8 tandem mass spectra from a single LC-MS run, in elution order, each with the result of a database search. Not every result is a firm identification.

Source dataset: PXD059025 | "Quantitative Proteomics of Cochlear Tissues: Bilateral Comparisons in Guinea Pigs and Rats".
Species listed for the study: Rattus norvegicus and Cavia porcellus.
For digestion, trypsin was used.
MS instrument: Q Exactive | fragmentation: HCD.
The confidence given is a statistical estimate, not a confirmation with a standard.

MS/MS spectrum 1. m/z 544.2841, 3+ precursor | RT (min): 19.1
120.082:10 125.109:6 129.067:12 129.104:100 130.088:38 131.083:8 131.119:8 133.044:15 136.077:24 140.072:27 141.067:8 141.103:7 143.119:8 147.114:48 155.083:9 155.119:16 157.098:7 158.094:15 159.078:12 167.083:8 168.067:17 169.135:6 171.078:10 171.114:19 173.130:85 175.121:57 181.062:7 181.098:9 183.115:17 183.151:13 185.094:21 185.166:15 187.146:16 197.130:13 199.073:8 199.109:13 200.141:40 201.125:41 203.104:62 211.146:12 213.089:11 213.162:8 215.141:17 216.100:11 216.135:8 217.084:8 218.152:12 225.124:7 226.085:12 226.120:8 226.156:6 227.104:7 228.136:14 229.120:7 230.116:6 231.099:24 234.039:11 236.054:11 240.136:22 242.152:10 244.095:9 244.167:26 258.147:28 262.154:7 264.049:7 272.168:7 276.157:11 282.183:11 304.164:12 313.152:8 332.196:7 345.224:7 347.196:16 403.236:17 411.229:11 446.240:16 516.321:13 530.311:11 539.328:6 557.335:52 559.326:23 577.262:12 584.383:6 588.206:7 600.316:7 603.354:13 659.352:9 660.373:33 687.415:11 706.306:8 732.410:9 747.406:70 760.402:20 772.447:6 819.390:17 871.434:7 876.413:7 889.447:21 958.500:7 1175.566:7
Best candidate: LSPTNC[Carbamidomethyl]DASKPLAEK (90%)
Bond coverage: 5 of 14
Precursor neutral mass: 1629.830 Da
Order not fixed by the main ion series: L1-S2, P3-K10, P11-L12
Fragment assignments: 147.114 = y1; 276.157 = y2; 347.196 = y3; 557.335 = y5; 201.125 = b2; 129.104 = y1-H2O; 130.088 = y1-NH3; 258.147 = y2-H2O; 539.328 = y5-H2O; 183.115 = b2-H2O; 173.130 = a2; 282.183 = internal-PLA; 313.152 = internal-PTN; 411.229 = internal-PLAE; 133.044 = imm(C(cam))

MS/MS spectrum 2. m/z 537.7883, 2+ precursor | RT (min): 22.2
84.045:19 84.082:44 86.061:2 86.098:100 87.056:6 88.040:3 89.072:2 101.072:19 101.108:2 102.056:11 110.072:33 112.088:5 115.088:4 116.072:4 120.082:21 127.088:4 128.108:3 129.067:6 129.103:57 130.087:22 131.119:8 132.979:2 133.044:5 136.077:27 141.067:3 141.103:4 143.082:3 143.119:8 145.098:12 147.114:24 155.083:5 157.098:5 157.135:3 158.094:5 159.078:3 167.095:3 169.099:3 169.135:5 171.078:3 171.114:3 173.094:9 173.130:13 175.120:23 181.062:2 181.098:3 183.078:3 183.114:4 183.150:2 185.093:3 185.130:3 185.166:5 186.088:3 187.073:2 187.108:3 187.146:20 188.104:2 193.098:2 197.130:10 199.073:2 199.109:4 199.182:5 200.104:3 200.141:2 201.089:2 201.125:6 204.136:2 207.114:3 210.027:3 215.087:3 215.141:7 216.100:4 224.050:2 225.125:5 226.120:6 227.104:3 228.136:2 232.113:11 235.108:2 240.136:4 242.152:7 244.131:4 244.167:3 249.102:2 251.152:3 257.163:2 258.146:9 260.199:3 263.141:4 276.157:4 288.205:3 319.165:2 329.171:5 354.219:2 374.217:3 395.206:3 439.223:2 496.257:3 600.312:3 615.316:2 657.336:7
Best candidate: unidentified
Precursor neutral mass: 1073.562 Da

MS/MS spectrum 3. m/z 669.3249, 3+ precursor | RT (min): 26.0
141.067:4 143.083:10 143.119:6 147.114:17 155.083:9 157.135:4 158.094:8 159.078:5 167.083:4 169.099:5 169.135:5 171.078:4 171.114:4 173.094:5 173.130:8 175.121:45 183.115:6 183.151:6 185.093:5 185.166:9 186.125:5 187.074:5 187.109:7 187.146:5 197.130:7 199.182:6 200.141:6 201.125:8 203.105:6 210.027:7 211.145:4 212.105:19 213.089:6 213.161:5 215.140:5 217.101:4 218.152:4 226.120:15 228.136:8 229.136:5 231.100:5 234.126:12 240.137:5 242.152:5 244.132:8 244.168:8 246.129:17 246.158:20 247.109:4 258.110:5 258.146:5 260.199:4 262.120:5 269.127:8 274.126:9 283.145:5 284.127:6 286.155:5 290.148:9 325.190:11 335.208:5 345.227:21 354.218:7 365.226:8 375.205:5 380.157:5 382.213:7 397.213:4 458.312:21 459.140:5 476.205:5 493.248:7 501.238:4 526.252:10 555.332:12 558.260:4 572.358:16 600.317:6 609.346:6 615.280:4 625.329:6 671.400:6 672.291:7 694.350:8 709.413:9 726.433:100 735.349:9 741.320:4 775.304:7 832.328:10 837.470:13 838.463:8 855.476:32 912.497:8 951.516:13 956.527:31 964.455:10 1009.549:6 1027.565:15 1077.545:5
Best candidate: [Carbamidomethyl]-AADKDNC[Carbamidomethyl]FATEGPNLVAR (40%); alternatively AADKD[Carbamidomethyl]NC[Carbamidomethyl]FATEGPNLVAR (15%); alternatively AADK[Carbamidomethyl]DNC[Carbamidomethyl]FATEGPNLVAR (15%); alternatively AAD[Carbamidomethyl]KDNC[Carbamidomethyl]FATEGPNLVAR (5%)
Localization is not certain.
Precursor neutral mass: 2004.953 Da
Fragment assignments for the first candidate: 175.121 = y1; 246.158 = y2; 345.227 = y3; 458.312 = y4; 572.358 = y5; 335.208 = y6²⁺; 726.433 = y7; 855.476 = y8; 956.527 = y9; 1027.565 = y10; 558.260 = b5; 832.328 = b7; 158.094 = y1-NH3; 555.332 = y5-NH3; 837.470 = y8-H2O; 1009.549 = y10-H2O; 143.119 = internal-VA-CO; 155.083 = internal-GP; 159.078 = internal-AD-CO; 171.114 = internal-VA; 173.094 = internal-AT; 185.166 = internal-LV-CO; 187.074 = internal-AD; 200.141 = internal-NL-CO; 203.105 = internal-TE-CO; 212.105 = internal-PN; 213.089 = internal-TE-H2O; 213.161 = internal-LV; 228.136 = internal-NL; 231.100 = internal-TE; 244.132 = internal-DK; 269.127 = internal-GPN; 284.127 = internal-EGP; 325.190 = internal-PNL; 382.213 = internal-GPNL

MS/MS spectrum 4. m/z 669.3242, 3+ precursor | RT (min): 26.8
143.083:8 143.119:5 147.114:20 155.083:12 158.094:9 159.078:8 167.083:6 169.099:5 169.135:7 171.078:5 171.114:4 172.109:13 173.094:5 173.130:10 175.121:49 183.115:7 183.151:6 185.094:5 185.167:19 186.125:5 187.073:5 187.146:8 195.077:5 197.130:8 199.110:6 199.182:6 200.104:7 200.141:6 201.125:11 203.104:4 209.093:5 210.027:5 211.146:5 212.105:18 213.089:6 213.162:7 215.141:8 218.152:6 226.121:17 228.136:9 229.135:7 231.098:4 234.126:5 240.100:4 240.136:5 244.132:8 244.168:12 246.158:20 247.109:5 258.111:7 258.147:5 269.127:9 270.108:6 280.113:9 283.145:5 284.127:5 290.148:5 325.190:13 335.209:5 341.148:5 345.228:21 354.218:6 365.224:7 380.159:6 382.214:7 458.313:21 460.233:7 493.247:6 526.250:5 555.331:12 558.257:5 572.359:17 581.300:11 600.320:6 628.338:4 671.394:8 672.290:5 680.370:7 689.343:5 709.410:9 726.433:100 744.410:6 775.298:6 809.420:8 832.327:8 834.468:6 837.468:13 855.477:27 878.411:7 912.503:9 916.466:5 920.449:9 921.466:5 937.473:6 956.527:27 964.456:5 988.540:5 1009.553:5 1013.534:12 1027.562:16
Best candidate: [Carbamidomethyl]-AADKDNC[Carbamidomethyl]FATEGPNLVAR (65%); alternatively AADKD[Carbamidomethyl]NC[Carbamidomethyl]FATEGPNLVAR (5%)
Localization is not certain.
Precursor neutral mass: 2004.951 Da
Fragment assignments for the first candidate: 175.121 = y1; 246.158 = y2; 345.228 = y3; 458.313 = y4; 572.359 = y5; 335.209 = y6²⁺; 726.433 = y7; 855.477 = y8; 956.527 = y9; 1027.562 = y10; 200.104 = b2; 558.257 = b5; 832.327 = b7; 158.094 = y1-NH3; 555.331 = y5-NH3; 709.410 = y7-NH3; 837.468 = y8-H2O; 1009.553 = y10-H2O; 172.109 = a2; 143.119 = internal-VA-CO; 155.083 = internal-GP; 159.078 = internal-AD-CO; 171.114 = internal-VA; 173.094 = internal-AT; 185.167 = internal-LV-CO; 187.073 = internal-AD; 200.141 = internal-NL-CO; 203.104 = internal-TE-CO; 212.105 = internal-PN; 213.089 = internal-TE-H2O; 213.162 = internal-LV; 228.136 = internal-NL; 231.098 = internal-TE; 244.132 = internal-DK; 269.127 = internal-GPN; 284.127 = internal-EGP; 325.190 = internal-PNL; 382.214 = internal-GPNL

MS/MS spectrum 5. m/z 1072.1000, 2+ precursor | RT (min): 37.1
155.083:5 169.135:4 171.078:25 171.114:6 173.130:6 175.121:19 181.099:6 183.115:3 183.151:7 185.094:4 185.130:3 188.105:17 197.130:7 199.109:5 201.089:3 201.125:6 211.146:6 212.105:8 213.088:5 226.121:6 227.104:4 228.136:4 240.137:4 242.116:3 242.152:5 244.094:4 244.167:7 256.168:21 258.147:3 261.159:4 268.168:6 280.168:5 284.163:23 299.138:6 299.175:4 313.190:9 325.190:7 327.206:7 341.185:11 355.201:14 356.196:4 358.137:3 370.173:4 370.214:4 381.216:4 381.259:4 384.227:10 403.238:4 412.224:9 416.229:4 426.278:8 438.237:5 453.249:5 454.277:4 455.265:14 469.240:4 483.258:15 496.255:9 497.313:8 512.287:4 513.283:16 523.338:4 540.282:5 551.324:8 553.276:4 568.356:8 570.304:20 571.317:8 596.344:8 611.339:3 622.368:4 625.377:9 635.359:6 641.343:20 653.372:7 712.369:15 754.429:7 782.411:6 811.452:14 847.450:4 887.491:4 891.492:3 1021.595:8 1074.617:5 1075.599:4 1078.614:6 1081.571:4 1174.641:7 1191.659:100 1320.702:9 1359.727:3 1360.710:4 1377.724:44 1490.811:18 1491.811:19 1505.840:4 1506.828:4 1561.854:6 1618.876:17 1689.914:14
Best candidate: GLP[Oxidation]GIAGALGEP[Oxidation]GPLGIAGPP[Oxidation]GAR (70%)
Precursor neutral mass: 2142.185 Da
Fragment assignments: 175.121 = y1; 416.229 = y4; 513.283 = y5; 570.304 = y6; 641.343 = y7; 754.429 = y8; 811.452 = y9; 1021.595 = y11; 1078.614 = y12; 1191.659 = y13; 1320.702 = y14; 1377.724 = y15; 1490.811 = y16; 1561.854 = y17; 1618.876 = y18; 1689.914 = y19; 171.114 = b2; 284.163 = b3; 341.185 = b4; 653.372 = b8; 496.255 = y5-NH3; 553.276 = y6-NH3; 1174.641 = y13-NH3; 1359.727 = y15-H2O; 1360.710 = y15-NH3; 635.359 = b8-H2O; 256.168 = a3; 313.190 = a4; 625.377 = a8; 155.083 = internal-GP; 171.078 = internal-P[Oxidation]G; 183.151 = internal-PL-CO; 185.130 = internal-IA; 211.146 = internal-PL; 226.121 = internal-AGP; 242.116 = internal-P[Oxidation]GA; 242.152 = internal-GIA; 268.168 = internal-GPL; 299.175 = internal-GIAG; 325.190 = internal-GPLG; 355.201 = internal-P[Oxidation]GIA; 381.216 = internal-P[Oxidation]GPL; 412.224 = internal-P[Oxidation]GIAG; 438.237 = internal-P[Oxidation]GPLG; 483.258 = internal-P[Oxidation]GIAGA; 551.324 = internal-P[Oxidation]GPLGI; 1491.811 = y16 iso1

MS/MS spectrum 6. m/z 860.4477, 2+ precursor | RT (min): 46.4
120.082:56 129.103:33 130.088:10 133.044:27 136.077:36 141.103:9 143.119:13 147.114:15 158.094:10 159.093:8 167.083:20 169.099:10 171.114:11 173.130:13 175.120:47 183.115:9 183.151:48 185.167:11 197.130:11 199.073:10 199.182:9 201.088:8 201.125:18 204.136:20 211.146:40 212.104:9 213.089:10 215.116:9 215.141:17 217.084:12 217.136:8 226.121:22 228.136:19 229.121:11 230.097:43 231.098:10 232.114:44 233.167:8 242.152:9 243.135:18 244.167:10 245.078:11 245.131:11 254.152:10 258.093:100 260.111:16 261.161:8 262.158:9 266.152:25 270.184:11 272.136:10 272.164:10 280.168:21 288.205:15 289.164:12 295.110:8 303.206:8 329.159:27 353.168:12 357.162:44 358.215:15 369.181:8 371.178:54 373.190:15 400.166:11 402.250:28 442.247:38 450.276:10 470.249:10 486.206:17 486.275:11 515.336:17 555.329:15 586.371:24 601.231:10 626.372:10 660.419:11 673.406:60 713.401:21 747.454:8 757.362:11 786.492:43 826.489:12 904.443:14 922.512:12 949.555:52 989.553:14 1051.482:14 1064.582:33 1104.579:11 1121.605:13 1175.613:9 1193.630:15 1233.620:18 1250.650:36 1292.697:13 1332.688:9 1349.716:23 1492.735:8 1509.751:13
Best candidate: LPC[Carbamidomethyl]VED[Carbamidomethyl]YLSAILNR (60%); alternatively LPC[Carbamidomethyl]VE[Carbamidomethyl]DYLSAILNR (10%)
Localization is not certain.
Precursor neutral mass: 1718.881 Da
Fragment assignments for the first candidate: 175.120 = y1; 289.164 = y2; 402.250 = y3; 515.336 = y4; 586.371 = y5; 673.406 = y6; 786.492 = y7; 949.555 = y8; 1121.605 = y9; 1250.650 = y10; 1349.716 = y11; 1509.751 = y12; 211.146 = b2; 371.178 = b3; 470.249 = b4; 158.094 = y1-NH3; 272.136 = y2-NH3; 1104.579 = y9-NH3; 1233.620 = y10-NH3; 1332.688 = y11-NH3; 1492.735 = y12-NH3; 353.168 = b3-H2O; 183.151 = a2; 254.152 = internal-LSA-H2O; 272.164 = internal-LSA; 357.162 = internal-PC[Carbamidomethyl]V; 486.206 = internal-PC[Carbamidomethyl]VE; 133.044 = imm(C(cam)); 136.077 = imm(Y)

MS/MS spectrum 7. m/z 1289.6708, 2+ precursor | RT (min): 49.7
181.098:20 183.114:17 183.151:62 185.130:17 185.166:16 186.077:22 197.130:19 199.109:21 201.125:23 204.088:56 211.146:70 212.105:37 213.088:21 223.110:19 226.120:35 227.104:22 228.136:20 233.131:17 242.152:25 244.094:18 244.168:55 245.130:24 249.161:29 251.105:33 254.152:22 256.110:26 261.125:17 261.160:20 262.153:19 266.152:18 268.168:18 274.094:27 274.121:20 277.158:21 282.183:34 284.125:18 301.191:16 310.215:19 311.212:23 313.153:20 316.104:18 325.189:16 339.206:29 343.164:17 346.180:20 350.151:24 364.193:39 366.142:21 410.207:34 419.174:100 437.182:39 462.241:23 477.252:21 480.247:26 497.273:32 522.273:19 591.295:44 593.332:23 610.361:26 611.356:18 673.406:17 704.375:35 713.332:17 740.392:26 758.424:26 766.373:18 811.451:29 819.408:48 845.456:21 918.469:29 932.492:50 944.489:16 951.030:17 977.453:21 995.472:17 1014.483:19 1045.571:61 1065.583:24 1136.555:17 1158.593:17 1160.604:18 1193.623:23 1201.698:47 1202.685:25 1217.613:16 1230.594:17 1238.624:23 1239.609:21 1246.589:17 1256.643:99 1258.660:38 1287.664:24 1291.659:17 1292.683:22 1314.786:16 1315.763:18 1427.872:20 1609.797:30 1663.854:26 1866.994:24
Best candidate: WSYLYPLATNIPNTGFFTFTPK (90%)
Bond coverage: 8 of 21
Precursor neutral mass: 2577.327 Da
Order not fixed by the main ion series: W1-S2, L4-Y5, P6-I11, P12-T14, G15-F16, T18-T20, P21-K22
Fragment assignments: 244.168 = y2; 593.332 = y5; 740.392 = y6; 944.489 = y8; 1256.643 = y11; 274.121 = b2; 437.182 = b3; 713.332 = b5; 1238.624 = y11-H2O; 1239.609 = y11-NH3; 819.408 = y15-H2O²⁺; 256.110 = b2-H2O; 419.174 = b3-H2O

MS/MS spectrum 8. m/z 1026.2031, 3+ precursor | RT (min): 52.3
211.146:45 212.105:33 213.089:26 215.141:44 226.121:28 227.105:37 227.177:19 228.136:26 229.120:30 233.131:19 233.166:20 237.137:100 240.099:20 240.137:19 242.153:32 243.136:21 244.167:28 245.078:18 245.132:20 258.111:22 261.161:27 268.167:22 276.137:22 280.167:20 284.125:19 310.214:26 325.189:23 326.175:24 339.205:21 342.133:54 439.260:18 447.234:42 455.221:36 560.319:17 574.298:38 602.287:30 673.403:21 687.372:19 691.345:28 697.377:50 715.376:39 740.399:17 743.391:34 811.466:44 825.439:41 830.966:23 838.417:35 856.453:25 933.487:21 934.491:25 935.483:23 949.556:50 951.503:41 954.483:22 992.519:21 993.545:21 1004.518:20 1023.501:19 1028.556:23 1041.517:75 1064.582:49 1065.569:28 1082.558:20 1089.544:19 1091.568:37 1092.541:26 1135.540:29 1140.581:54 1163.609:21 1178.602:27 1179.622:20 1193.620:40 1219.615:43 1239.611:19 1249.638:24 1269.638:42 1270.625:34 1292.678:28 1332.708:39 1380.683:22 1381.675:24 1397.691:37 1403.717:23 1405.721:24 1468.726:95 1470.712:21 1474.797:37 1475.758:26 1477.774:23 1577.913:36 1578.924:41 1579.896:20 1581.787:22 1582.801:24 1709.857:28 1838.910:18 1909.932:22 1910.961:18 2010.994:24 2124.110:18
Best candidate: HVPDEIFLLTAEQIAQEVSEQHLSQGR picked at isotope +2 (99%)
Bond coverage: 19 of 26
Precursor neutral mass: 3075.587 Da (M+2 peak)
Order not fixed by the main ion series: H1-V2, P3-I6, S24-R27
Fragment assignments: 447.234 = y4; 560.319 = y5; 697.377 = y6; 825.439 = y7; 954.483 = y8; 1041.517 = y9; 1140.581 = y10; 1269.638 = y11; 1397.691 = y12; 1468.726 = y13; 1581.787 = y14; 1709.857 = y15; 1838.910 = y16; 1909.932 = y17; 2010.994 = y18; 2124.110 = y19; 237.137 = b2; 691.345 = b6; 838.417 = b7; 951.503 = b8; 1064.582 = b9; 1023.501 = y9-H2O; 933.487 = b8-H2O; 1475.758 = b13-H2O; 1249.638 = b22-NH3²⁺; 342.133 = internal-PDE; 602.287 = internal-PDEIF; 715.376 = internal-PDEIFL; 934.491 = b8-H2O iso1; 1582.801 = y14 iso1